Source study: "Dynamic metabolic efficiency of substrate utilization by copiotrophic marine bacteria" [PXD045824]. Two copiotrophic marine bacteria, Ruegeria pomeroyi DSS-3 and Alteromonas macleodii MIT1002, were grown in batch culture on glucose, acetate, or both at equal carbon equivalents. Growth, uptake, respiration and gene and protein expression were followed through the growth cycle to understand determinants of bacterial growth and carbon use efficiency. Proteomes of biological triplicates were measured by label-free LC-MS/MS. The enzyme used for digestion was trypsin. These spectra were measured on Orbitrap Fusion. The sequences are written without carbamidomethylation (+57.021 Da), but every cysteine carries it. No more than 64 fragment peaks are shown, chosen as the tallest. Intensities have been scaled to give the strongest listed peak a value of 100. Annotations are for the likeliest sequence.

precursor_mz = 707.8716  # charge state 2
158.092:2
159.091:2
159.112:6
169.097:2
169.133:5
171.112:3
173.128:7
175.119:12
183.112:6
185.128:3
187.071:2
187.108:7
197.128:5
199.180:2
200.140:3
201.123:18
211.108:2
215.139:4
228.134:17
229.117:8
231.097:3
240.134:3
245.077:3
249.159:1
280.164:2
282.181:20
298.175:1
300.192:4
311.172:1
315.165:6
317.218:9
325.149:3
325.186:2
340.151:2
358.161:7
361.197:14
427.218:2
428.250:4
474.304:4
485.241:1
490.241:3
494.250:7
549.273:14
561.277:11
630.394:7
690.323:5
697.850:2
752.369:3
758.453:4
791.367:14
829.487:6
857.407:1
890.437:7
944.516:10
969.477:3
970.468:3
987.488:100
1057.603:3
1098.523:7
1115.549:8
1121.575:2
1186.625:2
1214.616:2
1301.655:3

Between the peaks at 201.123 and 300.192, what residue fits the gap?
The difference is 99.069, which corresponds to valine (V), residue mass 99.068.

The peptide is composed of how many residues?
12 residues in total.

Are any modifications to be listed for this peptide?
No modifications to list.

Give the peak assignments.
175.119 (y1), 361.197 (y2), 490.241 (y3), 561.277 (y4), 690.323 (y5), 791.367 (y6), 890.437 (y7), 987.488 (y8), 494.250 (y8++), 1115.549 (y9), 1214.616 (y10), 1301.655 (y11), 201.123 (b2), 300.192 (b3), 428.250 (b4), 158.092 (y1-NH3), 969.477 (y8-H2O), 970.468 (y8-NH3), 485.241 (y8-H2O++), 1098.523 (y9-NH3), 549.273 (y9-H2O++), 183.112 (b2-H2O), 282.181 (b3-H2O), 173.128 (a2), 159.112 (internal SV-CO), 169.097 (internal SV-H2O), 169.133 (internal PV-CO), 187.108 (internal SV), 197.128 (internal PV), 200.140 (internal VQ-CO), 228.134 (internal VQ), 231.097 (internal TE), 280.164 (internal PVT-H2O), 298.175 (internal PVT), 315.165 (internal SVQ), 325.186 (internal VQP), 427.218 (internal PVTE), 159.091 (immonium W)

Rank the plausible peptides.
#1 LSVQPVTEAEWR - 0.99

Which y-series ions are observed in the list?
y1, y2, y3, y4, y5, y6, y7, y8, y9, y10 and y11.

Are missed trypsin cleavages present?
None were missed.

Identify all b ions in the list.
b2, b3 and b4.